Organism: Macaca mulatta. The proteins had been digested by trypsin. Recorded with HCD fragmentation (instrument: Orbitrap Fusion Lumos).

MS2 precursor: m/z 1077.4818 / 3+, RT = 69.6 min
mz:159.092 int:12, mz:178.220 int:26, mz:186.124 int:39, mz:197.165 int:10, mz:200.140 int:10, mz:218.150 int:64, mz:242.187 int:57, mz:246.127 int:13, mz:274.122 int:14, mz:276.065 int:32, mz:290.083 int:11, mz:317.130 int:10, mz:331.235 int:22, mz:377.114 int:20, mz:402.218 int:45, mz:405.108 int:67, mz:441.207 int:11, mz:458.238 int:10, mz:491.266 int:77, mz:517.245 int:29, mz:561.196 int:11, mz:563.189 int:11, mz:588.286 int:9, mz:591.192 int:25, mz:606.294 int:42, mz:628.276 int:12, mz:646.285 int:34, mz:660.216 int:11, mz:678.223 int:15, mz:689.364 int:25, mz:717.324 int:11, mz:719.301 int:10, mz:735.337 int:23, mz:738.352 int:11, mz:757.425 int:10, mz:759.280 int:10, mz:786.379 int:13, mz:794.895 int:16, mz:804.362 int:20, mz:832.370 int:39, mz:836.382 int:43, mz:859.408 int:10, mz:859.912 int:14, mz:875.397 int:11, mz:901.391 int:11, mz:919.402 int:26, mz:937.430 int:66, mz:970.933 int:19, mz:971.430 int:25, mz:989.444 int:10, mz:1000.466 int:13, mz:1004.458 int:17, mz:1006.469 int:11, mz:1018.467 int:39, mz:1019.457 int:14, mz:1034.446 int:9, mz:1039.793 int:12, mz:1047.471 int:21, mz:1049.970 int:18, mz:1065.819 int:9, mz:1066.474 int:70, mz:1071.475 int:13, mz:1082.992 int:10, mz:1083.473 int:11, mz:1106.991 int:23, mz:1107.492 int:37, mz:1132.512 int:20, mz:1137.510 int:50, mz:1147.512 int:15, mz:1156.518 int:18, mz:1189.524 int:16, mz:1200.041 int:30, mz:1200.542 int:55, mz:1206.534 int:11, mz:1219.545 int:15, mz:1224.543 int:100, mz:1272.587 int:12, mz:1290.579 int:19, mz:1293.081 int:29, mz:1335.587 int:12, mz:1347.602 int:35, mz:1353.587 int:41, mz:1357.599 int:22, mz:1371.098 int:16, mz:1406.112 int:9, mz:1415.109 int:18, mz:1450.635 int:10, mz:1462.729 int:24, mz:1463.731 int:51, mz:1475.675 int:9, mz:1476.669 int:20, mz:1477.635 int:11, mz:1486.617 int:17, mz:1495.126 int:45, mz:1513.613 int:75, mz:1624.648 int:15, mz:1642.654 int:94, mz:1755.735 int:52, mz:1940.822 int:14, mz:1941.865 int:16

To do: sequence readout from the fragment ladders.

At charge 3+, a precursor m/z of 1077.4818 gives a neutral mass of 3229.424 Da.

Reading from the C-terminal end, the y series starts at water plus a proton (19.018):
y2 218.150: +199.132 = maybe A + K; order not shown
y3 331.235: +113.085 = L/I
y4 491.266: +160.031 = C(+57.02)
y5 606.294: +115.028 = D
y6 735.337: +129.043 = E
y7 836.382: +101.045 = T
y8 937.430: +101.048 = T
y9 1066.474: +129.044 = E
y10 1137.510: +71.036 = A
y11 1224.543: +87.033 = S
y12 1353.587: +129.044 = E
y13 1513.613: +160.026 = C(+57.02)
y14 1642.654: +129.041 = E
y15 1755.735: +113.081 = L/I
The gap from the last y ion to the whole peptide (MH+) is 1474.70, which corresponds to an unassigned stretch

b ions: N-terminus first, starting mass one proton (1.007):
b2 242.187: +241.180 = maybe K + L/I; order not shown
b3 402.218: +160.031 = C(+57.02)
b4 517.245: +115.027 = D
b5 646.285: +129.040 = E
b6 832.370: +186.085 = W
b7 919.402: +87.032 = S
b8 1018.467: +99.065 = V
b9 1132.512: +114.045 = N
b10 1219.545: +87.033 = S
b11 1290.579: +71.034 = A
b12 1347.602: +57.023 = G

b 1347.602 plus y 1755.735 differs from the neutral mass plus two protons by 128.10 = K

Partial sequence: <241.180>C(+57.02)DEWSVNSAGKLEC(+57.02)ESAETTEDC(+57.02)L<199.132>. Leu and Ile weigh the same, so both are written L.

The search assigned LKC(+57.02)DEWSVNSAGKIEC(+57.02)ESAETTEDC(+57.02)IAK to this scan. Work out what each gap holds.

The gap of 241.180 is LK, calculated 241.179.
The gap of 199.132 is AK, calculated 199.132.
Total: 3229.421 Da calculated, 3229.424 Da from the precursor.

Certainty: almost certain, 99%
Fragment annotation: [(159.092, "W immonium"), (186.124, "internal GK"), (200.140, "y2-H2O"), (218.150, "y2"), (242.187, "b2"), (274.122, "internal WS"), (276.065, "internal C(+57.02)D"), (290.083, "internal EC(+57.02)"), (331.235, "y3"), (377.114, "internal C(+57.02)ES"), (402.218, "b3"), (405.108, "internal C(+57.02)DE"), (491.266, "y4"), (517.245, "b4"), (588.286, "y5-H2O"), (591.192, "internal C(+57.02)DEW"), (606.294, "y5"), (628.276, "b5-H2O"), (646.285, "b5"), (717.324, "y6-H2O"), (735.337, "y6"), (738.352, "b13^2+"), (786.379, "b14-NH3^2+"), (794.895, "b14^2+"), (832.370, "b6"), (836.382, "y7"), (859.408, "b15^2+"), (859.912, "b15^2+ iso1"), (901.391, "b7-H2O"), (919.402, "b7"), (937.430, "y8"), (970.933, "y17^2+"), (971.430, "y17^2+ iso1"), (1000.466, "b8-H2O"), (1018.467, "b8"), (1039.793, "y27^3+"), (1047.471, "b18^2+"), (1049.970, "y19^2+"), (1066.474, "y9"), (1071.475, "prec-H2O^3+"), (1082.992, "b19^2+"), (1106.991, "y20^2+"), (1107.492, "y20^2+ iso1"), (1132.512, "b9"), (1137.510, "y10"), (1147.512, "b20^2+"), (1156.518, "y21^2+"), (1189.524, "b21-NH3^2+"), (1200.041, "y22^2+"), (1200.542, "y22^2+ iso1"), (1206.534, "y11-H2O"), (1219.545, "b10"), (1224.543, "y11"), (1290.579, "b11"), (1293.081, "y23^2+"), (1335.587, "y12-H2O"), (1347.602, "b12"), (1353.587, "y12"), (1357.599, "y24^2+"), (1406.112, "y25-H2O^2+"), (1415.109, "y25^2+"), (1486.617, "y26-NH3^2+"), (1495.126, "y26^2+"), (1513.613, "y13"), (1624.648, "y14-H2O"), (1642.654, "y14"), (1755.735, "y15")]